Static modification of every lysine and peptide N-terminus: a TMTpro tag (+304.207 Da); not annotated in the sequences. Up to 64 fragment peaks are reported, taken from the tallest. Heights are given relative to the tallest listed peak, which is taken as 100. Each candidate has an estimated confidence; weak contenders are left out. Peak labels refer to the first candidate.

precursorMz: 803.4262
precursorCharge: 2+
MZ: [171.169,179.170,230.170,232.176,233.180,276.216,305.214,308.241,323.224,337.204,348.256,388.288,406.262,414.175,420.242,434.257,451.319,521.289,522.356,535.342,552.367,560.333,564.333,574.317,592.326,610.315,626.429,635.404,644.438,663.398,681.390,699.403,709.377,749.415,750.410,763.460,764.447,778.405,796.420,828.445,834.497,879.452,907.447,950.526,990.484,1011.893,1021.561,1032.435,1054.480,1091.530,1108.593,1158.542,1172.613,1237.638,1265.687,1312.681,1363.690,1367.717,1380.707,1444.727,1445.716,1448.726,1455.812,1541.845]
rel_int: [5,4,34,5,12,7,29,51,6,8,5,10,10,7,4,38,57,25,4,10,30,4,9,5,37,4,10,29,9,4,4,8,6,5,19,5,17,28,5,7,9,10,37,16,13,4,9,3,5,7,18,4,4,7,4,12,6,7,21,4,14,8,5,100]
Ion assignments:
| m/z | ion |
|---|---|
| 305.214 | whole tag |
| 406.262 | a1 |
| 434.257 | b1 |
| 451.319 | y1 |
| 521.289 | b2 |
| 535.342 | y2-NH3 |
| 552.367 | y2 |
| 564.333 | a3 |
| 574.317 | b3-H2O |
| 592.326 | b3 |
| 635.404 | y3-CH4SO |
| 681.390 | y3-H2O |
| 699.403 | y3 |
| 750.410 | a4 |
| 764.447 | y4-CH4SO |
| 778.405 | b4 |
| 828.445 | y4 |
| 879.452 | a5 |
| 907.447 | b5 |
| 950.526 | y5-CH4SO |
| 990.484 | b6-CH4SO |
| 1021.561 | y6-CH4SO |
| 1054.480 | b6 |
| 1091.530 | b7-CH4SO |
| 1108.593 | y7-CH4SO |
Proposed sequence: ESAWEM(+15.99)TK
Confidence in the match: confident, 99%
PTMs: oxidation on M6
Molecular formula: C58[13C]14H114N12[15N]4O22S
Explained intensity: 53%
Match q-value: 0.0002
Observed mass: 1604.838 Da
Order not fixed by the main ion series: none

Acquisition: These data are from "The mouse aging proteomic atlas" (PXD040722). Organism of origin: Mus musculus. For digestion, trypsin was used. Spectra from Orbitrap Fusion Lumos.